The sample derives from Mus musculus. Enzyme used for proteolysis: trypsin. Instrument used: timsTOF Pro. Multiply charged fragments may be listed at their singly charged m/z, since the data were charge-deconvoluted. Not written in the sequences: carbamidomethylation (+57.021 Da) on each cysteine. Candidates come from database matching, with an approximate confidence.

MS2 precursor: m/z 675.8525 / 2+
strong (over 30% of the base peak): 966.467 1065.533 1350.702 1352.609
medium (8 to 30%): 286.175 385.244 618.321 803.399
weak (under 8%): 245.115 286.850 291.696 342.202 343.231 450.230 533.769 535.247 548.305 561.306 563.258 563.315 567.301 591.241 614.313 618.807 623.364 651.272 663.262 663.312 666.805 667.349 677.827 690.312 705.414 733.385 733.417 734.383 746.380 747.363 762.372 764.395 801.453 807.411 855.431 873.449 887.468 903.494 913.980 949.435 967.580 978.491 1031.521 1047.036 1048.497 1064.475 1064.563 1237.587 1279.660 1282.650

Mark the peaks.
{"y5": 561.306, "y6 +G": 618.321, "y7 +Q": 746.380, "y8 +G": 803.399, "y9 +Y": 966.467, "y10 +V": 1065.533, "y11 +K[hydroxyisobutyryl]": 1279.660, "b2 +AK[hydroxyisobutyryl]": 286.175, "b3 +V": 385.244, "b4 +Y": 548.305, "b6 +GQ": 733.385, "b8 +GL": 903.494, "y9-NH3": 949.435, "y10-NH3": 1048.497, "precursor-NH3^2": 667.349, "precursor": 1350.702}

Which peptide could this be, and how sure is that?
AK[hydroxyisobutyryl]VYGQGLSEGR
Confidence: 90%

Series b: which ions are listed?
b2, b3, b4, b6 and b8.

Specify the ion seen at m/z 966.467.
The annotation at m/z 966.467 is y9, which stands for the last 9 residues (YGQGLSEGR), charge 1+.

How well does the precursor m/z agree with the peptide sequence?
The deviation from the calculated m/z of 675.8542 is -2.6 ppm.

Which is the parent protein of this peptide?
Filamin-B (Flnb, Q80X90), residues 2005 to 2016.